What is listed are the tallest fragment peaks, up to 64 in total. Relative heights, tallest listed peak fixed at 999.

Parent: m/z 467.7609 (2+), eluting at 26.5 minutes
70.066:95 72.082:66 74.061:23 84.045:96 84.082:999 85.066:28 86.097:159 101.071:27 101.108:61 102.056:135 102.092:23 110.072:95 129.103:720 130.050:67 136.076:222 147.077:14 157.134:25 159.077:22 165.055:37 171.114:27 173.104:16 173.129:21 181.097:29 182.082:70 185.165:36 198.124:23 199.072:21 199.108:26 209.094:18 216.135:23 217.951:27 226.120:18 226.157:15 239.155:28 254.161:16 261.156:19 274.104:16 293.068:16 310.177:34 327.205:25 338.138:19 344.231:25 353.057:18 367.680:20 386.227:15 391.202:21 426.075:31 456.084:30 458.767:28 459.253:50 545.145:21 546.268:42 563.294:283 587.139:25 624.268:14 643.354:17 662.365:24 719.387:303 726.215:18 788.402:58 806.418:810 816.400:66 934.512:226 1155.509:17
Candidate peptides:
1. KSGVPRAGY	very high, 99%
PTMs: none | Explained intensity: 60% | Bonds covered: 5 of 8 | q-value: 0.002 | Protein match: Alpha-1,3-mannosyl-glycoprotein 2-beta-N-acetylglucosaminyltransferase (MGAT1, P26572) | Stretches of unproven order: P5-G8
Assigned peaks:
m/z 70.066: P immonium
m/z 72.082: V immonium
m/z 84.082: K-NH3 immonium
m/z 101.108: a_1
m/z 136.076: Y immonium
m/z 182.082: y_1
m/z 198.124: b_2-H2O
m/z 199.108: b_2-NH3
m/z 216.135: b_2
m/z 459.253: prec-NH3++
m/z 546.268: y_5-NH3
m/z 563.294: y_5
m/z 662.365: y_6
m/z 719.387: y_7
m/z 788.402: y_8-H2O
m/z 806.418: y_8
m/z 934.512: prec

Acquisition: The sample comes from Homo sapiens. Conditions of this sample: extract: MHC class I immunoprecipitated peptides. Digestion protocol: none (no protease). Data were collected on orbitrap.